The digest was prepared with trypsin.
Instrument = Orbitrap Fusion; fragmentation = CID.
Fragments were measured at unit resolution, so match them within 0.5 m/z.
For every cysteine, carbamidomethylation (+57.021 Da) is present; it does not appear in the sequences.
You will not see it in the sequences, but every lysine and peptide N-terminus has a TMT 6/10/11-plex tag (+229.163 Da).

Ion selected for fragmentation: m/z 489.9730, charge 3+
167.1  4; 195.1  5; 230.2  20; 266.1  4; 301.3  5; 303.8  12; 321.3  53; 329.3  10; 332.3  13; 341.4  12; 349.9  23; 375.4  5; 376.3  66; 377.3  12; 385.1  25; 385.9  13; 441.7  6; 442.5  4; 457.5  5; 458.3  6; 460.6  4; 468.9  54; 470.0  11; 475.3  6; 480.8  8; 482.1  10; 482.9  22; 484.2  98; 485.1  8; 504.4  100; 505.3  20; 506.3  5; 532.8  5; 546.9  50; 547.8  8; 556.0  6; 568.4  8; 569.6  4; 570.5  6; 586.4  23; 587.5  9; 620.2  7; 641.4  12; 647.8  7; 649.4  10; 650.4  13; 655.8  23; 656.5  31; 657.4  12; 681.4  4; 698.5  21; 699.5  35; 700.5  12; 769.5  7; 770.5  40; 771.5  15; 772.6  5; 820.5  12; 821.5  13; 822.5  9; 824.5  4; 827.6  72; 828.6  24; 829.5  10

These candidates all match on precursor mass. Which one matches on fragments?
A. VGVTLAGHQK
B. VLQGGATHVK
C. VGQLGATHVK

The answer is A. Matched ions (b and y): 19 for A, 6 for B and 6 for C.

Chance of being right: 99%
Annotation:
m/z 301.3: a1
m/z 321.3: y3(2+)
m/z 329.3: b1
m/z 341.4: b5-H2O(2+)
m/z 349.9: y4(2+)
m/z 376.3: y1
m/z 377.3: y1 13C
m/z 482.9: b8(2+)
m/z 484.2: prec-H2O(3+)
m/z 504.4: y2
m/z 505.3: y2 13C
m/z 546.9: b9(2+)
m/z 568.4: b4-H2O
m/z 570.5: y9(2+)
m/z 586.4: b4
m/z 587.5: b4 13C
m/z 641.4: y3
m/z 698.5: y4
m/z 699.5: b5
m/z 700.5: b5 13C
m/z 769.5: y5
m/z 770.5: b6
m/z 771.5: b6 13C
m/z 827.6: b7
m/z 828.6: b7 13C